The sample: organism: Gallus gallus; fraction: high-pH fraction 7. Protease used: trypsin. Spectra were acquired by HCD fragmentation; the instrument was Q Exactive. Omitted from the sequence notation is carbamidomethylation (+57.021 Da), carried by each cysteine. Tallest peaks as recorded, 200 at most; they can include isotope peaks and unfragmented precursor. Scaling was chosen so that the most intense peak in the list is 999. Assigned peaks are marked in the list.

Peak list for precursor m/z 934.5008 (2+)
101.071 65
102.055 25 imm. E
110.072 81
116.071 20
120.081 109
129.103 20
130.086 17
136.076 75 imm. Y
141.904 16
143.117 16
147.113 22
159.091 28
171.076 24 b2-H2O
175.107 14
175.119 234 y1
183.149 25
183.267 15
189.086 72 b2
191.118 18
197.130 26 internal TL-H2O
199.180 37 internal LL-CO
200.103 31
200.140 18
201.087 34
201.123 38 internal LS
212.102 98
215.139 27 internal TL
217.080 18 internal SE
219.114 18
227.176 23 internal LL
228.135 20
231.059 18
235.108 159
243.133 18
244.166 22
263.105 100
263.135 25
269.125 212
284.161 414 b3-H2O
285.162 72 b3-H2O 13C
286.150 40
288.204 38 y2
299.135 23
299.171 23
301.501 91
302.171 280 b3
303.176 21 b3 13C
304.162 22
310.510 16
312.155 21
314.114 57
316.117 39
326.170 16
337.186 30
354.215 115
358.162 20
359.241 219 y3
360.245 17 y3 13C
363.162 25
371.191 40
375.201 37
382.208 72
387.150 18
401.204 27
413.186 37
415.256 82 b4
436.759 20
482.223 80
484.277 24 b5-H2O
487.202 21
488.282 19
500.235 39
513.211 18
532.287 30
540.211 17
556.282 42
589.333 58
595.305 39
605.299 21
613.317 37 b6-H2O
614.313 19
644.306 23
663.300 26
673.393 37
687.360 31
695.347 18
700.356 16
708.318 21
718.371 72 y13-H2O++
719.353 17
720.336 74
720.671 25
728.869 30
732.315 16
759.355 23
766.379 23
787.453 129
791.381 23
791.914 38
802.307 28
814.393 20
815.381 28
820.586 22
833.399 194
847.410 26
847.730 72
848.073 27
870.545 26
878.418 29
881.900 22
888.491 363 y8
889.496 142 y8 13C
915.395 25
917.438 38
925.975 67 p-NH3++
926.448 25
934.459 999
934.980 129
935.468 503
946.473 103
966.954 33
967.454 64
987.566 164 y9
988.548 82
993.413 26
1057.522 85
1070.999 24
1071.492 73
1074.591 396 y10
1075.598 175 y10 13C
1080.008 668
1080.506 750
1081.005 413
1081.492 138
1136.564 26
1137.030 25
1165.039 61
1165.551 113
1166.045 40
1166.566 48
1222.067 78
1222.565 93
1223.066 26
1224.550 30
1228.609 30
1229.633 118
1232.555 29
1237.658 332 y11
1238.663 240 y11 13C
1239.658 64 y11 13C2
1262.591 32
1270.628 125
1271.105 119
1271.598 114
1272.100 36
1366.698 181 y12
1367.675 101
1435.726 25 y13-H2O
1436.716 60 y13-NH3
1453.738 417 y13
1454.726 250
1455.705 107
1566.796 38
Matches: {"STLLSEYSVTNNSIALR": 0.90}
Modified residues: none | Chemical formula: C80H134N22O29 | Matched intensity: 33% | Bonds covered: 11 of 16 | Source protein: Cell division cycle 5 like (CDC5L, A0A8V0XY25) | Residues: 942-958 | Termini: one end was not made by the enzyme